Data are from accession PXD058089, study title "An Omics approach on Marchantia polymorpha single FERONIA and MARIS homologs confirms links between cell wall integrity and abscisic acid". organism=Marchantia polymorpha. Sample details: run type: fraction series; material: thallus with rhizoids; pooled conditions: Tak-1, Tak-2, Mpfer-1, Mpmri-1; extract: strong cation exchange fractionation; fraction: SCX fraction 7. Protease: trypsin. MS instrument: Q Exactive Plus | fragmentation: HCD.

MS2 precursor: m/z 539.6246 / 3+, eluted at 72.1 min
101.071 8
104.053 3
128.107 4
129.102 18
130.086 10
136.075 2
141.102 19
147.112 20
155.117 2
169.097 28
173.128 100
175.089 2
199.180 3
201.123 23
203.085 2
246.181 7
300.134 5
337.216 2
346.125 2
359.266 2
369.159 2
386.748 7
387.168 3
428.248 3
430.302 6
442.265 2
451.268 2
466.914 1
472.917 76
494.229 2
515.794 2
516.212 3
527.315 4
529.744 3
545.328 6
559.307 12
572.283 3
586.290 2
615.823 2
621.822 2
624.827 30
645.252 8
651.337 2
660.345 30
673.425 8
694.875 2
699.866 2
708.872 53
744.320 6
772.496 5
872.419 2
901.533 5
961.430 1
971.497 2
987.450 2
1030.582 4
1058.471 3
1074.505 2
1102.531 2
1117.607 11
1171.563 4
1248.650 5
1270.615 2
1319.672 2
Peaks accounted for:
y1 +K 147.112
y2 +V 246.181
y3 +L 359.266
y4 +A 430.302
y5 +D 545.328
y6 +K 673.425
y6^2 337.216
y7 +V 772.496
y7^2 386.748
y8 +E 901.533
y8^2 451.268
y9 +E 1030.582
y9^2 515.794
y10 +S 1117.607
y10^2 559.307
y11 +M 1248.650
y11^2 624.827
y12 +A 1319.672
y12^2 660.345
y13^2 +P 708.872
y13^3 472.917
b2 +TV 201.123
y1-H2O 129.102
y1-NH3 130.086
y5-H2O 527.315
y8-H2O^2 442.265
y11-H2O^2 615.823
y12-H2O^2 651.337
y13-H2O^2 699.866
a2 173.128
int. PA-CO 141.102
int. PA 169.097
int. AM-CO 175.089
int. AM 203.085
int. SEE 346.125
int. PAMS 387.168
int. KDAL 428.248
int. PAMSE 516.212
int. PAMSEE 645.252
immonium M 104.053
Candidate peptides:
1. TVPAMSEEVKDALVK [0.99]
Chemical formula: C70H121N17O24S | Calculated mass: 1615.8491 Da | Bond coverage: 13 of 14 | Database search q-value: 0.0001 | Protein: S1 motif domain-containing protein (AXG93_3384s1210, A0A176WEU9) | Precursor neutral mass: 1615.852 Da | Order not shown by the fragments: T1-V2